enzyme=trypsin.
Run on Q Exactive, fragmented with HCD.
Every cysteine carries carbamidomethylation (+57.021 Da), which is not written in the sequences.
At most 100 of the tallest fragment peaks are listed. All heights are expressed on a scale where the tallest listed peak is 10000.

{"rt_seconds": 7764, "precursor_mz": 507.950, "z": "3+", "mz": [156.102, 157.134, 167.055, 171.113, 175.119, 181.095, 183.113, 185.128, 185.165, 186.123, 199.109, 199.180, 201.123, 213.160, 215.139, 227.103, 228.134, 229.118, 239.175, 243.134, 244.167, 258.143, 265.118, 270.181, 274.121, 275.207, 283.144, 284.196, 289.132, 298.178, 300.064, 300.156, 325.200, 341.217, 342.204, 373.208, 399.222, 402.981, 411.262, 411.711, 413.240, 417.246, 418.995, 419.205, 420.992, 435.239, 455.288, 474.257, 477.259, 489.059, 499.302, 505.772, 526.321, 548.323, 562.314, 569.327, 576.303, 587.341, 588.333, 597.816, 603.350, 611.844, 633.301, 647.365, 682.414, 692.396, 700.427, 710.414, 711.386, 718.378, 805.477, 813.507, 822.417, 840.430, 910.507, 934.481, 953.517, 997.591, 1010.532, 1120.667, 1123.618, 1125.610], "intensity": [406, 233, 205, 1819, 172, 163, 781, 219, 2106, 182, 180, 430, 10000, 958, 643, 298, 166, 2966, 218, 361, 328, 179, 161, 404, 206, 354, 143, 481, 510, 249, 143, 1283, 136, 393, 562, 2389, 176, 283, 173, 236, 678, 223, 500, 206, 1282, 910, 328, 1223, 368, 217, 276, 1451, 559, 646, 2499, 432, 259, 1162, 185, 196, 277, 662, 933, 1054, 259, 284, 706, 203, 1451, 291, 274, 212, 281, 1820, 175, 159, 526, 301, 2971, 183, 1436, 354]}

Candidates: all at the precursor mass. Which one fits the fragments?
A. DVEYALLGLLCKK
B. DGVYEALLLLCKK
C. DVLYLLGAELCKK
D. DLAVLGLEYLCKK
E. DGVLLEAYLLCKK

Pick D, DLAVLGLEYLCKK.

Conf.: almost certain, 99%
Annotated peaks:
- 201.123: a2+
- 1010.532: y8+
- 229.118: b2+
- 562.314: y9++
- 840.430: y6+
- 171.113: internal AV
- 505.772: y8++
- 711.386: y5+
- 1123.618: y9+
- 300.156: b3+
- 647.365: y11++
- 435.239: y3+
- 413.240: internal LGLE
- 611.844: y10++
- 548.323: y4+
- 215.139: internal LE-CO
- 953.517: y7+
- 289.132: internal CK
- 284.196: internal LAV
- 569.327: b6+
- 270.181: internal VLG
- 341.217: internal AVLG
- 477.259: y7++
- 243.134: internal LE
- 275.207: y2+
- 822.417: y6-H2O+
- 682.414: b7+
- 411.711: y6-H2O++
- 157.134: internal LA-CO
- 185.128: internal LA
- 274.121: internal LC
- 399.222: b4+
Probable co-eluting peptide: LVEIAPSLILTPEK [z=3] - b2+ 213.160, b3+ 342.204, y3+ 373.208, b4+ 455.288, y4+ 474.257, b5+ 526.321, y5+ 587.341, y6+ 700.427, y7+ 813.507, y9+ 997.591